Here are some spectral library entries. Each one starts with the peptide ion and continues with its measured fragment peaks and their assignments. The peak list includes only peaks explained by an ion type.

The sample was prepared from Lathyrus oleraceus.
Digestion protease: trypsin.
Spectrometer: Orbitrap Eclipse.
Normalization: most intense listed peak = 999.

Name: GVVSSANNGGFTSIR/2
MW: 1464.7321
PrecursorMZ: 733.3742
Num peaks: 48
129.1013 339 a(2)
147.0760 18 int. SS-CO
157.0597 20 int. SS-H2O
157.0964 130 b(2)
159.1121 35 int. VS-CO
169.0963 29 int. VS-H2O
175.0707 19 int. SS
175.1182 142 y(1)
187.1070 125 int. VS
189.0860 25 int. TS
256.1649 180 b(3)
288.2029 77 y(2)
325.1866 39 b(4)-H2O
343.1977 73 b(4)
360.1515 24 int. SSAN
375.2347 162 y(3)
412.2195 37 b(5)-H2O
473.2698 19 a(6)
476.2831 203 y(4)
501.2616 34 b(6)
510.2495 21 y(10)-NH3++
518.7614 23 y(10)++
553.2719 36 y(11)-H2O++
553.7659 42 y(11)-NH3++
562.2740 29 y(11)++
597.2834 79 y(12)-NH3++
605.7925 30 y(12)++
623.3510 122 y(5)
646.3220 21 y(13)-H2O++
646.8146 34 y(13)-NH3++
655.3303 33 y(13)++
680.3728 212 y(6)
724.3637 39 precursor-H2O++
737.3939 579 y(7)
834.4114 62 y(8)-NH3
851.4373 474 y(8)
948.4529 110 y(9)-NH3
965.4803 834 y(9)
1018.4972 19 y(10)-H2O
1019.4901 91 y(10)-NH3
1036.5162 611 y(10)
1105.5370 47 y(11)-H2O
1106.5247 89 y(11)-NH3
1123.5499 686 y(11)
1192.5696 74 y(12)-H2O
1193.5557 141 y(12)-NH3
1210.5813 999 y(12)
1309.6489 106 y(13)
Estimated confidence: confident